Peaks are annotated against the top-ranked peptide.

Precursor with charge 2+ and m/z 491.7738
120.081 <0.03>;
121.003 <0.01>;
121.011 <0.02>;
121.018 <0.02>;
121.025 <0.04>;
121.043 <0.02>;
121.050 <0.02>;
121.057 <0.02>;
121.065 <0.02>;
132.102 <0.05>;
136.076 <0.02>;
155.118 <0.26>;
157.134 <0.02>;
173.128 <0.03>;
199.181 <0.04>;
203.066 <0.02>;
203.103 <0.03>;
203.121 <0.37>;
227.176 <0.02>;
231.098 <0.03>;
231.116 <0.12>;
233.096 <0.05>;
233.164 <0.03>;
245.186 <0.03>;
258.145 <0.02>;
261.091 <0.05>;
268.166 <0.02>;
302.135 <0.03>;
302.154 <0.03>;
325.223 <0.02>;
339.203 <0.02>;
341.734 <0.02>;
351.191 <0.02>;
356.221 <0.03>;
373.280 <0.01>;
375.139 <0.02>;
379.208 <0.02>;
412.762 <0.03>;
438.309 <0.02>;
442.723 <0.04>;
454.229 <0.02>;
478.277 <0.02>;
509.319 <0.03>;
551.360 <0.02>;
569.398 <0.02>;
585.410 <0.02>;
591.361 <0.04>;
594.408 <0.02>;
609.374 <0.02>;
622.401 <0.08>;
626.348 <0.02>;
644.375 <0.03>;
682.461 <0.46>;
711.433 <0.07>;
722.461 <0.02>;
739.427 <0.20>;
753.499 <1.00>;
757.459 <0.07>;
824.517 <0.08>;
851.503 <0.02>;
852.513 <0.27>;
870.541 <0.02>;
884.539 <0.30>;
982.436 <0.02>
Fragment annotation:
y1 +I 132.102
y5 609.374
y6 +I 722.461
y7 +E 851.503
b2 +ME 261.091
y4-H2O 478.277
a2 233.096
Peptide: MEILQHVI
ID confidence: good
Other possibilities: n/a
Chemical formula: C44H75N11O12S | Precursor error: +1.3 ppm | Explained intensity: 5% | Backbone bonds with an ion: 4 of 7 | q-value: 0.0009 | Organism: Homo sapiens | Precursor neutral mass: 981.533 Da
Looks chimeric with: VMAPRALLL/2 at m/z 492.31, with b2 231.116, y2 245.186, b3 302.154, y5 585.410, b6 626.348, y6 682.461, b7 739.427, y7 753.499, b8 852.513, y8 884.539

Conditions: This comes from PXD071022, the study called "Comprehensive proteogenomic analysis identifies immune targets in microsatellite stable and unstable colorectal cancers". The biological source of the sample is Homo sapiens. The sample: material: primary tumor tissue (large intestine); clinical group: mucinous adenocarcinoma; extract: HLA class I peptides (W6/32 immunoprecipitation). Enzyme field: none; sample not digested. Instrument for these spectra: Orbitrap Ascend.